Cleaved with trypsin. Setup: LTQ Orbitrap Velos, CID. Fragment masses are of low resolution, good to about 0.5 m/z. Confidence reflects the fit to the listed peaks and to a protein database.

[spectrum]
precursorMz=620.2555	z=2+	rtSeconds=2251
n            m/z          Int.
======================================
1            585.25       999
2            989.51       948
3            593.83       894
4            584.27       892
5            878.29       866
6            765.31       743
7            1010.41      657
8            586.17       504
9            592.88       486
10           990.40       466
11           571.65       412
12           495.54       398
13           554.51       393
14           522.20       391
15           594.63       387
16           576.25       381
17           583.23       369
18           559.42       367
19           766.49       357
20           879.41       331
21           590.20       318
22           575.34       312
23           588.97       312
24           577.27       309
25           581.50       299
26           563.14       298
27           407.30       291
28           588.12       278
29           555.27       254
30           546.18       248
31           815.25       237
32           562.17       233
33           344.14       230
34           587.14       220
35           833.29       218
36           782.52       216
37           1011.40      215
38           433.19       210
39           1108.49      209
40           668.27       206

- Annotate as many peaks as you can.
  407.30 (y3) | 522.20 (y4) | 765.31 (y5) | 878.29 (y6) | 1108.49 (y8) | 833.29 (b6) | 344.14 (b3-H2O) | 815.25 (b6-H2O) | 766.49 (y5 iso1) | 879.41 (y6 iso1)

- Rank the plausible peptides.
  1) MTELY(ph)DYPK, 99%

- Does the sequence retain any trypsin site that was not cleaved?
  No, none.

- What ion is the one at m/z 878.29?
  Assignment for m/z 878.29: y6, i.e. the last 6 residues (LYDYPK), charge 1+.